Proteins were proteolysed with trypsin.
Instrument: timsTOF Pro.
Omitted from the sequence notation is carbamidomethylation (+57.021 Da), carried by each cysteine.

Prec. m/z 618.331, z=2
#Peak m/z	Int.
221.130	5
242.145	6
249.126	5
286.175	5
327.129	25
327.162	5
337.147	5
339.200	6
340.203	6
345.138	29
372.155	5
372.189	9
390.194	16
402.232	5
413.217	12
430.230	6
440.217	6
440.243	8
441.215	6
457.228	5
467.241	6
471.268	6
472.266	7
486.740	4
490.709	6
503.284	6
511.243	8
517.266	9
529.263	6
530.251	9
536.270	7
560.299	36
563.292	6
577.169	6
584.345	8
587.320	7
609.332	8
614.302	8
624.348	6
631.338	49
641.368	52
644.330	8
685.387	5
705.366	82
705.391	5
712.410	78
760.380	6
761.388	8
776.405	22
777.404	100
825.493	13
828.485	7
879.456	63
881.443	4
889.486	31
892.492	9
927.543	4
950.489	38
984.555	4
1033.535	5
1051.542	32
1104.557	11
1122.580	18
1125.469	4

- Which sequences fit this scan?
  LATATFAGIENK 0.99

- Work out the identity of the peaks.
  390.19 y3
503.28 y4
560.30 y5
631.34 y6
879.46 y8
950.49 y9
1051.54 y10
1122.58 y11
286.18 b3
372.19 y3-H2O
761.39 y7-NH3
467.24 y9-NH3++
1033.54 y10-H2O
517.27 y10-H2O++
1104.56 y11-H2O
339.20 b4-H2O
440.24 b5-H2O
587.32 b6-H2O
609.33 parent-H2O++

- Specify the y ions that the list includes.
  y3, y4, y5, y6, y8, y9, y10 and y11.